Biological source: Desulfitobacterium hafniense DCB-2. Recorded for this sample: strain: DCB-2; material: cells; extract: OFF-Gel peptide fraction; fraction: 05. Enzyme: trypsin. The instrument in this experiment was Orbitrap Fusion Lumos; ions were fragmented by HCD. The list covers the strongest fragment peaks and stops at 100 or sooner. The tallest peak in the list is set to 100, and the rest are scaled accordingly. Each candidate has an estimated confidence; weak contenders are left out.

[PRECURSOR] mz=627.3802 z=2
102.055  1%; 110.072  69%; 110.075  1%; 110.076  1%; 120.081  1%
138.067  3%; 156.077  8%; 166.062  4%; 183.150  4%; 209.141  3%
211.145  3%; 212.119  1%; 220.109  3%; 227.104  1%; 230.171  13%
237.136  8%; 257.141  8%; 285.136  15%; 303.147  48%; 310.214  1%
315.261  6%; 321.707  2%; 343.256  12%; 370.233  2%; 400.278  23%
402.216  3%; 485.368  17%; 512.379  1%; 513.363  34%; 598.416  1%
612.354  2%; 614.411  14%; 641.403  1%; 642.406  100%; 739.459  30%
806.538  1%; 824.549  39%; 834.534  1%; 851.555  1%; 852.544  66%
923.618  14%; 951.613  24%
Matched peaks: b4+ (642.406), imm(H) (110.072), b6+ (852.544), y2+ (303.147), a6+ (824.549), b3+ (513.363), b5+ (739.459), b7+ (951.613), b2+ (400.278), a3+ (485.368), y2-H2O+ (285.136), a7+ (923.618), a4+ (614.411), tag ion (230.171), b1+ (343.256), VH internal (237.136), a1+ (315.261), PL-CO internal (183.150), y3+ (402.216), PL internal (211.145), VH-CO internal (209.141), y5+ (612.354), imm(E) (102.055), PLV internal (310.214), imm(F) (120.081), b6-H2O+ (834.534), EP internal (227.104)
Matches:
* (tmt)-LGIEPLVHF 99%
Monoisotopic mass: 1252.7382 Da; Precursor mass error: +6.1 ppm; Intensity explained: 93%; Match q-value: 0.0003; Source protein: Methylenetetrahydrofolate reductase (Dhaf_0077, B8FY41)